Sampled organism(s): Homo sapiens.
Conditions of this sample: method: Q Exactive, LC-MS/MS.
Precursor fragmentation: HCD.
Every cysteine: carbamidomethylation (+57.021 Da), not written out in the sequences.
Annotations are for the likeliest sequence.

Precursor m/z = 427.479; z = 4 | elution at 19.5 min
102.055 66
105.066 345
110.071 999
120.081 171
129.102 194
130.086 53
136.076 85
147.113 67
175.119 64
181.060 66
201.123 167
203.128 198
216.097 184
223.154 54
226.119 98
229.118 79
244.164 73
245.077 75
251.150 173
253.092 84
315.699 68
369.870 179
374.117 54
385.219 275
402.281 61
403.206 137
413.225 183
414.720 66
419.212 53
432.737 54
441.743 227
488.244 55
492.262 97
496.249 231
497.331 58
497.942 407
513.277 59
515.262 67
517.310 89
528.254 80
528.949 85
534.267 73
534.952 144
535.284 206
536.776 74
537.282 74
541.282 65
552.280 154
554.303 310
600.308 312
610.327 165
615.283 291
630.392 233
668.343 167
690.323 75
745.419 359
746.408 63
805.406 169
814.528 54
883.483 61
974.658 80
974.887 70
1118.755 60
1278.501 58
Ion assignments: 110.07 [immonium H]; 497.94 [y12³⁺]; 745.42 [y6]; 600.31 [b5]; 554.30 [y9²⁺]; 385.22 [internal LRD]; 630.39 [y5]; 441.74 [y7²⁺]; 129.10 [y1-H2O]; 216.10 [b2]; 369.87 [y9³⁺]; 517.31 [y4]; 315.70 [y5²⁺]; 147.11 [y1]; 746.41 [y12²⁺]; 402.28 [y3]; 513.28 [internal QLRD]; 432.74 [y7-H2O²⁺]; 130.09 [y1-NH3]
Candidate: SQLRDPQHDLDRVK, probability 99%
Molecular formula: C71H119N25O24
Explained intensity: 46%
Cleavages seen: 8 of 13
Observed mass: 1705.887 Da
Order taken from the database: S1-Q2, L3-D5, P6-Q7, R12-V13